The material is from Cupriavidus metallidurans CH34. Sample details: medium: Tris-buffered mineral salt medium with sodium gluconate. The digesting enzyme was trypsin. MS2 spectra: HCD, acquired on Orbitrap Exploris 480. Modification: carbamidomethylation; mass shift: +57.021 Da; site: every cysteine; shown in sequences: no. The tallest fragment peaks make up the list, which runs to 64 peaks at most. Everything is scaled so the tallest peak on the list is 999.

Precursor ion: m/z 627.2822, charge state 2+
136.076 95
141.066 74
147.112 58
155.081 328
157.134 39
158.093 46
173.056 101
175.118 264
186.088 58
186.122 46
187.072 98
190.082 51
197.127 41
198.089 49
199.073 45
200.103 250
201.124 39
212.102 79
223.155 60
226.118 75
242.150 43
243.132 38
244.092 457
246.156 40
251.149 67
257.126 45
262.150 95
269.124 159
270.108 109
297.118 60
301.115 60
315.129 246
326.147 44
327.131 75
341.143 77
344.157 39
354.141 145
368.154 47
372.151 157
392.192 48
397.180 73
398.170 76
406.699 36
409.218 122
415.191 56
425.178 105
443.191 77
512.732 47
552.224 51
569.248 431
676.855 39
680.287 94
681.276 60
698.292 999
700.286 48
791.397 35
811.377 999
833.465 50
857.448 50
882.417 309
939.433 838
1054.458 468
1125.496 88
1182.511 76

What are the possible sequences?
AGADGAIECFSR [99%]

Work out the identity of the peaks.
* 158.093 = y1-17
* 173.056 = internal-DG
* 175.118 = y1
* 187.072 = internal-AD
* 200.103 = b3
* 242.150 = internal-GAI
* 243.132 = internal-IE
* 244.092 = internal-GAD
* 262.150 = y2
* 297.118 = b4-18
* 301.115 = internal-GADG
* 315.129 = b4
* 344.157 = a5
* 354.141 = b5-18
* 372.151 = b5
* 392.192 = y3-17
* 409.218 = y3
* 415.191 = a6
* 425.178 = b6-18
* 443.191 = b6
* 552.224 = y4-17
* 569.248 = y4
* 680.287 = y5-18
* 698.292 = y5
* 811.377 = y6
* 882.417 = y7
* 939.433 = y8
* 1054.458 = y9
* 1125.496 = y10
* 1182.511 = y11

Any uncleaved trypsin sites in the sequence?
There are none.

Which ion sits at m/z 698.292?
It is y5 at m/z 698.292: the last 5 residues (ECFSR), charge 1+.

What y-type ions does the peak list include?
y1, y2, y3, y4, y5, y6, y7, y8, y9, y10 and y11.